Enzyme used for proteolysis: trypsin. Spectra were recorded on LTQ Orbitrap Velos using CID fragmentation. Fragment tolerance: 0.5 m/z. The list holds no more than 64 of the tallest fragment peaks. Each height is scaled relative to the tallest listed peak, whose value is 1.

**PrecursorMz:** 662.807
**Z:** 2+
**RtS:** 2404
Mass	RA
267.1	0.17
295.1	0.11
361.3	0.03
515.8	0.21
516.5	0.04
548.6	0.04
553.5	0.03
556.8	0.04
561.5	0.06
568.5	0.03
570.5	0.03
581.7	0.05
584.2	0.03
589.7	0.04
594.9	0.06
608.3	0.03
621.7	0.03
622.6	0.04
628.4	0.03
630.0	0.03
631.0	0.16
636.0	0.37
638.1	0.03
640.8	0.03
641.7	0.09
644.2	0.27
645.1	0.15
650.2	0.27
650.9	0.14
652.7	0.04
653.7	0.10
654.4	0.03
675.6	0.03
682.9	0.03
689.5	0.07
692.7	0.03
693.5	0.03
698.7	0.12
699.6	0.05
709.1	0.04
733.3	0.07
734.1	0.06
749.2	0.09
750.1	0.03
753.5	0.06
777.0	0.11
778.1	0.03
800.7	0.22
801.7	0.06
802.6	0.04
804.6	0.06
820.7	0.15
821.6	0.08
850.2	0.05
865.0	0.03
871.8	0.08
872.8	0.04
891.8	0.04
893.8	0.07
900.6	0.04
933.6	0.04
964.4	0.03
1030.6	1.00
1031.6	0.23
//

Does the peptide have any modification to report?
Yes, it carries oxidation on M1.

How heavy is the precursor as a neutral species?
M = (m/z − 1.00728) × 2 = 1323.599 Da.

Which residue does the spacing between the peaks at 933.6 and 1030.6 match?
The match is proline (P): gap 97.0, residue mass 97.1.

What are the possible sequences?
M[Oxidation]FPEDQAETLK (99%)

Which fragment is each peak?
267.1 [a2], 295.1 [b2], 361.3 [y3], 515.8 [y9^2], 636.0 [b5], 653.7 [prec-H2O^2], 689.5 [y6], 933.6 [y8], 964.4 [b8], 1030.6 [y9], 1031.6 [y9 iso1]

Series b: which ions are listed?
b2, b5 and b8.

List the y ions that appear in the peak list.
y3, y6, y8 and y9.

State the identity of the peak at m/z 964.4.
m/z 964.4 = b8; the first 8 residues (MFPEDQAE), charge 1+.

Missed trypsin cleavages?
It has none.